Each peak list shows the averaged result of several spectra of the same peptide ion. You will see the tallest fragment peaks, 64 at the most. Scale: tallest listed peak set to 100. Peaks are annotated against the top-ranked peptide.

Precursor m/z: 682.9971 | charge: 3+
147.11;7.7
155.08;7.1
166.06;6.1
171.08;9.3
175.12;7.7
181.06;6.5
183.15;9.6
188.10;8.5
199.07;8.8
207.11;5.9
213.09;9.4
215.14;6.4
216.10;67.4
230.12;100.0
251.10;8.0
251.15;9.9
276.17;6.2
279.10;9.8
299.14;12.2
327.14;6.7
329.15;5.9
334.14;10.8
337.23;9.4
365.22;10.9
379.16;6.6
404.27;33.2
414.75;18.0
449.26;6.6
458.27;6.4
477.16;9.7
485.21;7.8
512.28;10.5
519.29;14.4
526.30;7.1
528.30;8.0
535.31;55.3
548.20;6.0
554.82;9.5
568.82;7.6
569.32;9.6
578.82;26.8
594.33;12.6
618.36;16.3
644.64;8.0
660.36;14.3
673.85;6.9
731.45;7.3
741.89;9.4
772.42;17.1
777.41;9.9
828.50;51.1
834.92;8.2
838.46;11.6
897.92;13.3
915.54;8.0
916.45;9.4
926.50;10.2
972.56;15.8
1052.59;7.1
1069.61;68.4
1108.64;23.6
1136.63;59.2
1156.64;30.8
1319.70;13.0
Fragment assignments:
- 147.11: y1
- 155.08: internal PG
- 188.10: a2
- 199.07: b2-NH3
- 216.10: b2
- 251.10: internal YS
- 279.10: internal YD
- 299.14: internal YY-CO
- 327.14: internal YY
- 329.15: internal SPGS
- 379.16: b3
- 404.27: y3
- 414.75: y7 2+
- 449.26: y8-H2O 2+
- 458.27: y8 2+
- 477.16: b4-NH3
- 485.21: internal AYYS
- 519.29: y4
- 526.30: y10-H2O 2+
- 535.31: y10 2+
- 548.20: b5-NH3
- 578.82: y11 2+
- 618.36: y5
- 660.36: y12 2+
- 731.45: y6
- 741.89: y13 2+
- 777.41: y14 2+
- 828.50: y7
- 834.92: y15 2+
- 915.54: y8
- 916.45: y16 2+
- 972.56: y9
- 1069.61: y10
- 1156.64: y11
- 1319.70: y12
Candidate sequences:
1. TNYDAYYSPGSPLVDTRK [almost certain]
Elemental formula: C91H135N23O31
Theoretical neutral mass: 2045.9694 Da
Backbone bonds with an ion: 15 of 17

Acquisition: Species of origin: Escherichia coli. Fragmented using HCD.